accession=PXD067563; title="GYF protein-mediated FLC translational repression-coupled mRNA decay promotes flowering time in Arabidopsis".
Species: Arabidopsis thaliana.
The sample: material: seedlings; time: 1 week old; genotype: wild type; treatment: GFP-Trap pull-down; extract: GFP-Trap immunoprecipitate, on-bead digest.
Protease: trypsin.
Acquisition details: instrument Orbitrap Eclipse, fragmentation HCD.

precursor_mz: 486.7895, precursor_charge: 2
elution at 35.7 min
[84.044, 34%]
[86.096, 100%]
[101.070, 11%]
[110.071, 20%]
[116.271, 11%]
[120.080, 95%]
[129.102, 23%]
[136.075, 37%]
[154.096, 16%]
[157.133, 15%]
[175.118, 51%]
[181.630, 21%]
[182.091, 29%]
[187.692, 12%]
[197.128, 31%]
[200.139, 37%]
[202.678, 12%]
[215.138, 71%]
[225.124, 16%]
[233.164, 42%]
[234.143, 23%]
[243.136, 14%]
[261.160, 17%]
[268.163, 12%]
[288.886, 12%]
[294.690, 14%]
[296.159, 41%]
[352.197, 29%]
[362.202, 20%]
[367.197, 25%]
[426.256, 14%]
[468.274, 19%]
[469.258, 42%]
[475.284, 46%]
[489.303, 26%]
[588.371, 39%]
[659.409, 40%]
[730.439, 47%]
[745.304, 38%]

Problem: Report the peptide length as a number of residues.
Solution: The peptide is 9 residues long.

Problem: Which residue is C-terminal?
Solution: It is lysine (K).

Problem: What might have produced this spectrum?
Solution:
  ELAAIIQSK, probability 0.99

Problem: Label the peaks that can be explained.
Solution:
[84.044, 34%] Imm-E-H2O
[86.096, 100%] Imm-L/I
[101.070, 11%] Imm-Q
[110.071, 20%] ?
[116.271, 11%] ?
[120.080, 95%] ?
[129.102, 23%] y1-H2O
[136.075, 37%] ?
[154.096, 16%] ?
[157.133, 15%] ?
[175.118, 51%] ?
[181.630, 21%] ?
[182.091, 29%] ?
[187.692, 12%] ?
[197.128, 31%] ?
[200.139, 37%] ?
[202.678, 12%] ?
[215.138, 71%] a2
[225.124, 16%] b2-H2O
[233.164, 42%] ?
[234.143, 23%] y2
[243.136, 14%] b2
[261.160, 17%] ?
[268.163, 12%] ?
[288.886, 12%] ?
[294.690, 14%] y5++
[296.159, 41%] b3-H2O
[352.197, 29%] ?
[362.202, 20%] y3
[367.197, 25%] b4-H2O
[426.256, 14%] ?
[468.274, 19%] ?
[469.258, 42%] ?
[475.284, 46%] y4
[489.303, 26%] ?
[588.371, 39%] y5
[659.409, 40%] y6
[730.439, 47%] y7
[745.304, 38%] ?

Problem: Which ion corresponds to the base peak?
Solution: The signal at m/z 86.096 is annotated Imm-L/I: the immonium ion of leucine or isoleucine.